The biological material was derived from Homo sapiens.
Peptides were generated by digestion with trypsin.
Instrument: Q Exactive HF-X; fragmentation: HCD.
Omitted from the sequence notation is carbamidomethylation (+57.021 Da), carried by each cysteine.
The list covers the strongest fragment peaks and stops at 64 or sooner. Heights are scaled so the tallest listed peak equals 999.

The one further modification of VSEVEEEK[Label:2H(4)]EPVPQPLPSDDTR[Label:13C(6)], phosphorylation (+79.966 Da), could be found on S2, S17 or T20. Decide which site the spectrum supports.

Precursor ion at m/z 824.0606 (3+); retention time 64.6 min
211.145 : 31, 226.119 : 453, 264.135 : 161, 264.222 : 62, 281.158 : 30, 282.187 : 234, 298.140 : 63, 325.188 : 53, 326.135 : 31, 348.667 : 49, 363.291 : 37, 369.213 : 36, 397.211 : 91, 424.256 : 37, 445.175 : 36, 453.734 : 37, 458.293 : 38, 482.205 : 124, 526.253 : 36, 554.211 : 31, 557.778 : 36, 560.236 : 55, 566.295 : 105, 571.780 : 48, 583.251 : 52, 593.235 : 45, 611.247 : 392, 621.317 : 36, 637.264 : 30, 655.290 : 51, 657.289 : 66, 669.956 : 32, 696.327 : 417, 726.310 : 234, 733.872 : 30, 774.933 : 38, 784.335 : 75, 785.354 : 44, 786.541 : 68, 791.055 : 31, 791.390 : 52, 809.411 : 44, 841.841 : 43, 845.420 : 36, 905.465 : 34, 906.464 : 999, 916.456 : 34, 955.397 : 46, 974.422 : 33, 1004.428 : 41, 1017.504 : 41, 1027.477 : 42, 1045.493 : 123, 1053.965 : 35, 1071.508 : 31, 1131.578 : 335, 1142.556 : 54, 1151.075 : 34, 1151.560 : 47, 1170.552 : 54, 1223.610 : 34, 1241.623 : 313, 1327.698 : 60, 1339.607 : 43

The evidence from y6 at 696.327, y8 at 906.464 and y10 at 1131.578 fits S2 and not S17. Compatible with y6 at 696.327, y8 at 906.464 and y10 at 1131.578: S2. Not compatible: T20. Site: S2. Peptide: VS[Phospho]EVEEEK[Label:2H(4)]EPVPQPLPSDDTR[Label:13C(6)].

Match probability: 99%
Identified fragments: y2 282.187, y3 397.211, y6 696.327, y6(2+) 348.667, y7 809.411, y8 906.464, y8(2+) 453.734, y10 1131.578, y10(2+) 566.295, y12 1327.698, b11 1339.607, y9-17 1017.504, y10-17(2+) 557.778, b3-98 298.140, b5-98 526.253, b6-98 655.290, b7-98 784.335, b8-98 916.456, b9-98 1045.493, b10-98 1142.556, b10-98(2+) 571.780, b11-98 1241.623, b11-98(2+) 621.317, b13-98(2+) 733.872, internal PL 211.145, internal PQ 226.119, internal VPQ 325.188, internal K[Label:2H(4)]EPV 458.293